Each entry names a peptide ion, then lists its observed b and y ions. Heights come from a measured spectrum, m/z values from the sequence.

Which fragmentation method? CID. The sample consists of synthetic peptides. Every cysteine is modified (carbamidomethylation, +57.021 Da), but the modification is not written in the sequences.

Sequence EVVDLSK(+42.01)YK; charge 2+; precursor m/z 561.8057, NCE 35
229.118: 15% [b2]
284.160: 2% [y4^2]
310.176: 45% [y2]
328.187: 7% [b3]
340.703: 1% [y5^2]
398.216: 4% [y6^2]
407.221: 1% [b7^2]
443.214: 6% [b4]
447.750: 59% [y7^2]
480.282: 41% [y3]
488.753: 2% [b8^2]
497.284: 10% [y8^2]
567.314: 100% [y4]
643.330: 5% [b6]
680.398: 38% [y5]
795.425: 100% [y6]
813.435: 5% [b7]
894.493: 59% [y7]
976.499: 14% [b8]
993.562: 2% [y8]

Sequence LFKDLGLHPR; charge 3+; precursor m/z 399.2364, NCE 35
175.119: 3% [y1]
205.119: 6% [y3^2]
261.160: 10% [b2]
272.172: 23% [y2]
290.172: 5% [y5^2]
337.697: 1% [b6^2]
346.714: 100% [y6^2]
389.255: 5% [b3]
404.227: 4% [y7^2]
409.231: 12% [y3]
462.769: 12% [b8^2]
468.275: 95% [y8^2]
504.282: 35% [b4]
522.315: 2% [y4]
541.809: 41% [y9^2]
579.336: 7% [y5]
674.387: 3% [b6]
692.420: 3% [y6]
787.471: 4% [b7]
807.447: 6% [y7]

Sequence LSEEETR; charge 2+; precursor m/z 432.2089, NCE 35
175.119: 12% [y1]
201.123: 29% [b2]
276.167: 19% [y2]
330.166: 5% [b3]
332.151: 6% [y5^2]
375.667: 8% [y6^2]
405.209: 21% [y3]
459.209: 6% [b4]
534.252: 36% [y4]
588.251: 6% [b5]
663.294: 100% [y5]
689.299: 2% [b6]
750.326: 36% [y6]

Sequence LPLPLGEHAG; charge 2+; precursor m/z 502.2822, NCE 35
211.144: 22% [b2]
284.135: 4% [y3]
324.228: 21% [b3]
340.672: 12% [y7^2]
397.214: 25% [y8^2]
413.178: 4% [y4]
421.281: 4% [b4]
429.248: 18% [b8^2]
445.740: 54% [y9^2]
464.766: 32% [b9^2]
470.199: 16% [y5]
534.365: 4% [b5]
583.283: 5% [y6]
591.386: 2% [b6]
680.336: 100% [y7]
720.429: 3% [b7]
793.420: 21% [y8]
857.488: 6% [b8]
890.473: 6% [y9]

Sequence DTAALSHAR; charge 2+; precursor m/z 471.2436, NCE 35
175.119: 18% [y1]
217.082: 14% [b2]
235.627: 6% [y4^2]
246.156: 20% [y2]
288.119: 26% [b3]
292.169: 5% [y5^2]
327.688: 22% [y6^2]
348.669: 2% [b7^2]
359.156: 75% [b4]
363.206: 98% [y7^2]
383.215: 23% [y3]
384.188: 8% [b8^2]
413.730: 66% [y8^2]
583.331: 100% [y5]
654.368: 56% [y6]
696.331: 14% [b7]
725.405: 28% [y7]
826.453: 2% [y8]

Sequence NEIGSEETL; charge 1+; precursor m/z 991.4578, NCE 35
357.177: 11% [b3]
362.192: 1% [y3]
414.198: 6% [b4]
491.235: 1% [y4]
501.230: 7% [b5]
578.267: 5% [y5]
630.273: 21% [b6]
635.288: 30% [y6]
748.372: 100% [y7]
759.316: 51% [b7]
860.363: 71% [b8]
877.415: 6% [y8]

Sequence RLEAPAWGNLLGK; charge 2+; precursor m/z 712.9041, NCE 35
204.134: 7% [y2]
270.192: 5% [b2]
317.218: 29% [y3]
399.235: 37% [b3]
412.724: 8% [b7^2]
430.302: 10% [y4]
441.235: 8% [b8^2]
470.272: 37% [b4]
498.257: 10% [b9^2]
544.345: 7% [y5]
554.799: 100% [b10^2]
567.325: 6% [b5]
601.367: 32% [y6]
611.341: 10% [b11^2]
638.362: 67% [b6]
639.851: 27% [b12^2]
787.446: 20% [y7]
824.441: 59% [b7]
858.483: 4% [y8]
881.463: 26% [b8]
955.536: 30% [y9]
995.506: 74% [b9]
1026.573: 24% [y10]
1108.590: 76% [b10]
1155.616: 4% [y11]
1221.674: 93% [b11]
1268.700: 5% [y12]
1278.695: 31% [b12]

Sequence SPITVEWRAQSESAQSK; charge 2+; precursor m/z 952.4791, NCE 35
298.176: 2% [b3]
362.203: 3% [y3]
399.224: 5% [b4]
433.241: 6% [y4]
468.225: 2% [y9^2]
485.261: 2% [b8^2]
498.292: 3% [b5]
520.273: 17% [y5]
584.809: 4% [b10^2]
627.335: 10% [b6]
628.325: 2% [b11^2]
639.315: 9% [y11^2]
649.315: 8% [y6]
692.846: 2% [b12^2]
703.837: 3% [y12^2]
736.347: 26% [y7]
753.371: 8% [y13^2]
771.881: 7% [b14^2]
803.895: 23% [y14^2]
813.414: 5% [b7]
860.437: 18% [y15^2]
864.406: 10% [y8]
879.426: 32% [b16^2]
908.963: 100% [y16^2]
935.443: 67% [y9]
969.515: 22% [b8]
1040.552: 11% [b9]
1091.544: 14% [y10]
1168.611: 43% [b10]
1255.643: 8% [b11]
1277.623: 29% [y11]
1384.686: 38% [b12]
1406.666: 18% [y12]
1471.718: 9% [b13]
1505.734: 10% [y13]
1542.755: 19% [b14]
1606.782: 9% [y14]
1670.813: 18% [b15]
1757.845: 2% [b16]

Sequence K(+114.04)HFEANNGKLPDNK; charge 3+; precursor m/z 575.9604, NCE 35
261.156: 24% [y2]
376.183: 1% [y3]
380.204: 9% [b2]
421.201: 1% [b6^2]
443.243: 1% [y8^2]
473.235: 11% [y4]
478.223: 2% [b7^2]
500.265: 4% [y9^2]
506.733: 2% [b8^2]
527.273: 5% [b3]
535.783: 5% [y10^2]
570.781: 2% [b9^2]
586.320: 6% [y5]
600.304: 2% [y11^2]
627.323: 21% [b10^2]
656.315: 5% [b4]
673.839: 14% [y12^2]
675.849: 3% [b11^2]
714.414: 2% [y6]
727.352: 4% [b5]
733.363: 100% [b12^2]
742.368: 4% [y13^2]
771.436: 3% [y7]
790.384: 7% [b13^2]
841.395: 3% [b6]
955.438: 2% [b7]
1012.460: 3% [b8]
1140.554: 1% [b9]

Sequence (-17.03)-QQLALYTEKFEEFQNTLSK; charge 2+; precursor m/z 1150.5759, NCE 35
347.229: 3% [y3]
353.182: 73% [b3]
424.219: 100% [b4]
448.277: 10% [y4]
537.303: 72% [b5]
562.320: 20% [y5]
603.314: 3% [b10^2]
621.804: 1% [y10^2]
667.835: 1% [b11^2]
685.851: 2% [y11^2]
690.378: 16% [y6]
700.366: 27% [b6]
732.356: 3% [b12^2]
750.372: 3% [y12^2]
800.896: 1% [y13^2]
801.414: 21% [b7]
805.891: 1% [b13^2]
837.446: 48% [y7]
869.920: 3% [b14^2]
882.428: 32% [y14^2]
930.457: 13% [b8]
938.970: 7% [y15^2]
966.489: 52% [y8]
1034.007: 1% [b17^2]
1058.552: 2% [b9]
1077.523: 9% [b18^2]
1095.060: 2% [y18^2]
1095.532: 43% [y9]
1205.620: 20% [b10]
1242.600: 76% [y10]
1334.663: 23% [b11]
1370.695: 47% [y11]
1463.705: 17% [b12]
1499.738: 23% [y12]
1600.785: 44% [y13]
1610.774: 3% [b13]
1738.832: 4% [b14]
1763.849: 16% [y14]
1852.875: 2% [b15]
1876.933: 2% [y15]

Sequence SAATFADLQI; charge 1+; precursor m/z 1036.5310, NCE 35
478.230: 1% [b5]
488.271: 3% [y4]
549.267: 5% [b6]
559.309: 6% [y5]
664.294: 17% [b7]
706.377: 8% [y6]
777.378: 64% [b8]
807.425: 8% [y7]
878.462: 6% [y8]
905.436: 100% [b9]
949.499: 1% [y9]